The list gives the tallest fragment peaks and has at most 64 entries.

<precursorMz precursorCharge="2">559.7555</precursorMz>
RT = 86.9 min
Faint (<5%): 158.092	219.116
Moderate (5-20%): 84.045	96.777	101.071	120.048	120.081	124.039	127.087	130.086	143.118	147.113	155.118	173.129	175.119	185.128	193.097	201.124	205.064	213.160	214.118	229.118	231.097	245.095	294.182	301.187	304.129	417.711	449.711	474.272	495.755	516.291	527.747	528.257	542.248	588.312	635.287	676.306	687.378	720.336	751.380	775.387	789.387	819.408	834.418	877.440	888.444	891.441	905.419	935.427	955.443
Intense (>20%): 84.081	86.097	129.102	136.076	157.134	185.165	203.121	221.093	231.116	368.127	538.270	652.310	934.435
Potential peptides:
- YGM(ox)VNPM(ox)FK - high
Formula: C50H75N11O14S2; Calculated mass: 1117.4936 Da; Precursor error: +2.5 ppm; Bond coverage: 7 of 8
Identified fragments:
* 147.113 = y1
* 294.182 = y2
* 538.270 = y4
* 652.310 = y5
* 751.380 = y6
* 449.711 = y7(2+)
* 955.443 = y8
* 221.093 = b2
* 368.127 = b3
* 129.102 = y1-H2O
* 130.086 = y1-NH3
* 474.272 = y4-CH4SO
* 588.312 = y5-CH4SO
* 635.287 = y5-NH3
* 687.378 = y6-CH4SO
* 834.418 = y7-CH4SO
* 417.711 = y7-CH4SO(2+)
* 891.441 = y8-CH4SO
* 304.129 = b3-CH4SO
* 193.097 = a2
* 84.081 = imm(K-NH3)
* 120.081 = imm(F)
* 136.076 = imm(Y)

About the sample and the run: The protein sample was treated with trypsin for digestion. The instrument in this experiment was Q Exactive; ions were fragmented by HCD.